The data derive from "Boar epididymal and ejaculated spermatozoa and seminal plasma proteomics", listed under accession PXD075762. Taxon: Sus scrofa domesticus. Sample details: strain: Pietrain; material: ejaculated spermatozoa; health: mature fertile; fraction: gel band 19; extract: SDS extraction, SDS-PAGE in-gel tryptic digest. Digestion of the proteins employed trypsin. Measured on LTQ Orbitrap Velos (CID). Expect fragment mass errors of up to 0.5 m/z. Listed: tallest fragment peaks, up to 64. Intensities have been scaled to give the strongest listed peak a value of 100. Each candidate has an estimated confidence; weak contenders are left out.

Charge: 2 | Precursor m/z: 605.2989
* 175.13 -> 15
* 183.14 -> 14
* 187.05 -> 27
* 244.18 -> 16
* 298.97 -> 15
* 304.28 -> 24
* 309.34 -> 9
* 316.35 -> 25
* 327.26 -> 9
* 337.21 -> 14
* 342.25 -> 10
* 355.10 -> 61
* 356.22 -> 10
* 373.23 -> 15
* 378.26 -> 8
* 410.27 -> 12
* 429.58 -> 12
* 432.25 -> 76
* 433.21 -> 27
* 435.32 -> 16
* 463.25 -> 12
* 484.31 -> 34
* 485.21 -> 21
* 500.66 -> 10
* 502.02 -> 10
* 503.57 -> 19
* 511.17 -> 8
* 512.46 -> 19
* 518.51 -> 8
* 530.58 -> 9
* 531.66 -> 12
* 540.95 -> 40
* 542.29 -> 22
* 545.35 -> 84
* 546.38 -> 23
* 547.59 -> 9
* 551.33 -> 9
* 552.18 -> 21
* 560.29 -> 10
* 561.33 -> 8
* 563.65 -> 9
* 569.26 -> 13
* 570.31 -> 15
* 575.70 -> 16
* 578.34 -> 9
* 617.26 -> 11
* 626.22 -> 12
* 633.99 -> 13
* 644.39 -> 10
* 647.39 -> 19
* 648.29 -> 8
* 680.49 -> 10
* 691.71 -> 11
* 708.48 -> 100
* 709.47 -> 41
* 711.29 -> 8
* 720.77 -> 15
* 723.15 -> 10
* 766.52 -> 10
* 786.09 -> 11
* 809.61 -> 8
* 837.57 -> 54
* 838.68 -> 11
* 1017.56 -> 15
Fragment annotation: 708.48 -> y5+, 545.35 -> y4+, 432.25 -> y3+, 355.10 -> b3-H2O+ or y5++, 837.57 -> y6+, 709.47 -> y5+ 13C, 540.95 -> y8++, 484.31 -> b4-H2O+, 433.21 -> y3+ 13C, 187.05 -> b2+, 304.28 -> y2+, 546.38 -> y4+ 13C, 512.46 -> y7++, 1017.56 -> b8-H2O+, 175.13 -> y1+, 373.23 -> b3+, 838.68 -> y6+ 13C, 518.51 -> b8++
Proposed peptide: EGWEYLKER
Assignment confidence: high
Theoretical neutral mass: 1208.5826 Da
Share of listed intensity explained: 54%